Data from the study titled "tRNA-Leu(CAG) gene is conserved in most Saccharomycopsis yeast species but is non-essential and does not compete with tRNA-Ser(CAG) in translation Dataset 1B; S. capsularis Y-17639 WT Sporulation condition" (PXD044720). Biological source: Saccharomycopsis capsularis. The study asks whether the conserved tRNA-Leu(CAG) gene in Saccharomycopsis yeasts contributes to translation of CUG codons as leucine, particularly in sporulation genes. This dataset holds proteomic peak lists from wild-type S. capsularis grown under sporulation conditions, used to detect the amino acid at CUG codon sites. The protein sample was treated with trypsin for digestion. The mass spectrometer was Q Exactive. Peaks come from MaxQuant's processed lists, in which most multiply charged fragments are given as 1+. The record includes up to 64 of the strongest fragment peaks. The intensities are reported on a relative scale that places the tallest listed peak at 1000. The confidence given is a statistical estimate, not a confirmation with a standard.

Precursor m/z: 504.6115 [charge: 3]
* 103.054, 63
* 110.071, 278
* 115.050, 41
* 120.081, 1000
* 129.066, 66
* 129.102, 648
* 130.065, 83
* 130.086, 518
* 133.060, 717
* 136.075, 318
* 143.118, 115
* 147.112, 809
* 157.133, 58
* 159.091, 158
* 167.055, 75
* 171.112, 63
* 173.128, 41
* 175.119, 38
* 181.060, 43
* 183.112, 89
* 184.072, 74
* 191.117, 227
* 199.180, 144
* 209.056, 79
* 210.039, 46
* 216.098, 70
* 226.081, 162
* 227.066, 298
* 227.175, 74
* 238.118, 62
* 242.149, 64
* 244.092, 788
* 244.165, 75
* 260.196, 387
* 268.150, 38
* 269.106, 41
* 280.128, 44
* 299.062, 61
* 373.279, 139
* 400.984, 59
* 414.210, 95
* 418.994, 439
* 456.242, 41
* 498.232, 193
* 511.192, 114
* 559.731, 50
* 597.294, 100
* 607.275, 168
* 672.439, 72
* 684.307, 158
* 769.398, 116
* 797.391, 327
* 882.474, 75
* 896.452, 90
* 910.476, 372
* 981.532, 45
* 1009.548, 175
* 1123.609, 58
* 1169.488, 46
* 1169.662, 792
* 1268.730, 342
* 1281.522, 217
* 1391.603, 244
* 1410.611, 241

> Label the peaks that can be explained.
147.112 is y1 | 260.196 is y2 | 373.279 is y3 | 672.439 is y5 | 1169.662 is y9 | 1268.730 is y10 | 244.092 is b2 | 129.102 is y1-H2O | 130.086 is y1-NH3 | 226.081 is b2-H2O | 227.066 is b2-NH3 | 216.098 is a2 | 498.232 is internal PRED | 684.307 is internal PREDW | 797.391 is internal PREDWL | 159.091 is Imm-W

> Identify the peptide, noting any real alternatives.
DQVPREDWLLIK
Confidence: confident, 99%